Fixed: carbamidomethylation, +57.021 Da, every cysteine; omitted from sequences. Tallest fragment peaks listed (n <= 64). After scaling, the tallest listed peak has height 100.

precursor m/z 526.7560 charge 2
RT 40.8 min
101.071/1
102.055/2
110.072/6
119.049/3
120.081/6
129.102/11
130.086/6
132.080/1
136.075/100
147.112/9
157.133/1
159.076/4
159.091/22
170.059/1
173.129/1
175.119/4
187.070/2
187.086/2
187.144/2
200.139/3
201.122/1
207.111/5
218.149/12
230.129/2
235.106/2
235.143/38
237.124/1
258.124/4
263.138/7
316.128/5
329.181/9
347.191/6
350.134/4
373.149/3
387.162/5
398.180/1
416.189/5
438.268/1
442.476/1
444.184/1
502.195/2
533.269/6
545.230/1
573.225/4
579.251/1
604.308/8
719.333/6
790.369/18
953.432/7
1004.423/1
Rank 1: VYAN[Deamidated]AWEAK
Confidence in the match: almost certain
Modified residues: deamidation on N4
Molecular formula: C49H69N11O15
Intensity explained: 87%
Backbone bonds with an ion: 8 of 8
Neutral mass: 1051.497 Da
Annotation:
y1 +K: 147.112
y2 +A: 218.149
y3 +E: 347.191
y4 +W: 533.269
y5 +A: 604.308
y6 +N[Deamidated]: 719.333
y7 +A: 790.369
y8 +Y: 953.432
b2 +VY: 263.138
y1-H2O: 129.102
y1-NH3: 130.086
y2-H2O: 200.139
y2-NH3: 201.122
y3-H2O: 329.181
a2: 235.143
int. AN[Deamidated]-CO: 159.076
int. AN[Deamidated]: 187.070
int. YA-CO: 207.111
int. AW-CO: 230.129
int. YA: 235.106
int. AW: 258.124
int. WE: 316.128
int. YAN[Deamidated]: 350.134
int. N[Deamidated]AW: 373.149
int. AWE: 387.162
int. AN[Deamidated]AW: 444.184
int. N[Deamidated]AWE: 502.195
imm E: 102.055
imm Y: 136.075
imm W: 159.091

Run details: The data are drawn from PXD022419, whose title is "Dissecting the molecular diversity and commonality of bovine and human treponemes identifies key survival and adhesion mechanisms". Sample details: material: cell pellet. Digested with trypsin. The measurements were made on Q Exactive.